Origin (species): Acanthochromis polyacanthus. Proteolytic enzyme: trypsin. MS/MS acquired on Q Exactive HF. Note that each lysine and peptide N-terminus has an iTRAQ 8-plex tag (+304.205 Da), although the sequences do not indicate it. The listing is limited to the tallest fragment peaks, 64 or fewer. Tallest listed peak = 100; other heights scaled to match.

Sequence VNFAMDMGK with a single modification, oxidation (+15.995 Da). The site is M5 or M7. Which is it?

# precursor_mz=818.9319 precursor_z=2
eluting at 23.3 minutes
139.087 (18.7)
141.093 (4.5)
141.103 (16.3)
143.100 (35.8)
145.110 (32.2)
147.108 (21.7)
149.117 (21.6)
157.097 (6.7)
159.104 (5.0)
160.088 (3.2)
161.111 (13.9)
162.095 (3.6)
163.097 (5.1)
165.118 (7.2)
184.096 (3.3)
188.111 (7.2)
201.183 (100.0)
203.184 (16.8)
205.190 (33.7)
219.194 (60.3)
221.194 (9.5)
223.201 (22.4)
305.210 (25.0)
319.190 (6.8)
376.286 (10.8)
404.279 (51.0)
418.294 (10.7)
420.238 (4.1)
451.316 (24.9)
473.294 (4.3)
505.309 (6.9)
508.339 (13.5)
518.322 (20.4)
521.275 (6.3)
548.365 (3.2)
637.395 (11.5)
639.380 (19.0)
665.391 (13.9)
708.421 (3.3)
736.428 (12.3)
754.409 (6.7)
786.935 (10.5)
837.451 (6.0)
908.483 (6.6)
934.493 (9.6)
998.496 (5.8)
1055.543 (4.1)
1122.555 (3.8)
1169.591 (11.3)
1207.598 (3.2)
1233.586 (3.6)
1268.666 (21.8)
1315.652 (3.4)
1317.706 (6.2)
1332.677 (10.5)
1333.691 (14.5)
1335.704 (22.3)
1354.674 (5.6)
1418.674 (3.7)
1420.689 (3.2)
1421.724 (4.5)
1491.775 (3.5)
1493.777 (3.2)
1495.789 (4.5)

Supporting ion data: y3 at 639.380, y4 at 754.409 and b6 at 998.496. Fit: M5, not M7. Modification site M5, peptide VNFAM(ox)DMGK.

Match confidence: confident, 99%
Annotation: 451.316 is y1, 508.339 is y2, 639.380 is y3, 754.409 is y4, 1233.586 is y8, 404.279 is b1, 518.322 is b2, 665.391 is b3, 736.428 is b4, 998.496 is b6, 908.483 is y6-CH4SO, 1055.543 is y7-CH4SO, 1169.591 is y8-CH4SO, 934.493 is b6-CH4SO, 1122.555 is b8-CH4SO, 376.286 is a1, 637.395 is a3, 786.935 is precursor-CH4SO²⁺, 305.210 is intact tag